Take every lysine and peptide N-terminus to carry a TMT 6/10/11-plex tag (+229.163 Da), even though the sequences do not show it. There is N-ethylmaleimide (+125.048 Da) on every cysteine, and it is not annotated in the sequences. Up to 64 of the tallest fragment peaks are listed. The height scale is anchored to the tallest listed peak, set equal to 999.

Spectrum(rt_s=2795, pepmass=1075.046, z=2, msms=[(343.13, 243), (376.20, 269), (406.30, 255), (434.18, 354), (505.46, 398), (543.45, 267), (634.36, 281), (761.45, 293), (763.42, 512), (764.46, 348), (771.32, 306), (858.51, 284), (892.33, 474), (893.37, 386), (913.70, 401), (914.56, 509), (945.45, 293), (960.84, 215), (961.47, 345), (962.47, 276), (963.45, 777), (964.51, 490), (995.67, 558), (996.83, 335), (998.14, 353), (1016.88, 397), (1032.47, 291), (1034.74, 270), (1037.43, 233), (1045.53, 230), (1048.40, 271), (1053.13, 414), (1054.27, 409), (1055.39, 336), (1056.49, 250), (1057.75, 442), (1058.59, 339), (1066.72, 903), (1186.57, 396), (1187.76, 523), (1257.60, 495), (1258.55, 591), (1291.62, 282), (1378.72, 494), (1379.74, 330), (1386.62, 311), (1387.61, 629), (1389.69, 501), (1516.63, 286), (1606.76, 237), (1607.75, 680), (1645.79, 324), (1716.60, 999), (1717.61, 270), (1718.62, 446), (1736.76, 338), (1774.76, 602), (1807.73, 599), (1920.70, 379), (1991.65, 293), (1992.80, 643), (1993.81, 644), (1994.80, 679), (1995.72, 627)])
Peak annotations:
  963.45 y6
  763.42 y4
  1257.60 b9
  1378.72 y10
  964.51 y6 isotope
  892.33 y5
  505.46 y2
  1186.57 b8
  1379.74 y10 isotope
  1386.62 b10
  771.32 b4
  945.45 b6
  858.51 b5
  1291.62 y9
  634.36 y3
  376.20 y1
  543.45 b3
  343.13 b1
  1606.76 y11
  1045.53 a7
Top hit: IAECSSQLAEEEEK
Posterior probability: 99%
Modifications: only the fixed ones
Molecular formula: C85[13C]8H151N19[15N]2O34S
Explained intensity: 28%
Bonds covered: 11 of 13
From protein: Myosin-10 (Myh10, Q61879)
Protein positions: 1008-1021
Organism: Mus musculus

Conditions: The biological source of the sample is Mus musculus. Digestion of the proteins employed trypsin. Acquired on LTQ Orbitrap Velos with CID. MS2 resolution: low (0.5 m/z tolerance).